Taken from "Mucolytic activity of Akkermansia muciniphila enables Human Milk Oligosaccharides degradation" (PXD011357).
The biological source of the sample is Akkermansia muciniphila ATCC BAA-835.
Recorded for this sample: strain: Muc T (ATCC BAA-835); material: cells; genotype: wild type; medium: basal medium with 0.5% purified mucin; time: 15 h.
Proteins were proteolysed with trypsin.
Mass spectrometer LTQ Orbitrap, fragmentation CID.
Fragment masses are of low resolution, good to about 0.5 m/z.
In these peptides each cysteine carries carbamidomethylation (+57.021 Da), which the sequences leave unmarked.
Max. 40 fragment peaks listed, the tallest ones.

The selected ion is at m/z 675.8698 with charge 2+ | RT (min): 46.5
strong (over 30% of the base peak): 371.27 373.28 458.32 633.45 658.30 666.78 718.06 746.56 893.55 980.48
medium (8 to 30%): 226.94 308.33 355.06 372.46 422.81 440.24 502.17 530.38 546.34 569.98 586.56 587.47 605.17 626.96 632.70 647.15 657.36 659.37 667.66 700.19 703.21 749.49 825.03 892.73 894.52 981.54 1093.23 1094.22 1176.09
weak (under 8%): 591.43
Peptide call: CPLSFLPVYVR - 99%
Error: +6.3 ppm
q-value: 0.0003
Protein: Alpha-glucosidase (Amuc_1870, B2UN73)
Position in protein: 654-664
Neutral mass: 1349.725 Da
Residues whose order the peaks leave open: C1-L3, P7-R11
Ions assigned: y5 633.45 | y6 746.56 | y7 893.55 | y8 980.48 | b3 371.27 | b4 458.32 | b5 605.17 | b4-H2O 440.24 | precursor-H2O++ 666.78 | b3 iso1 372.46 | y8 iso1 981.54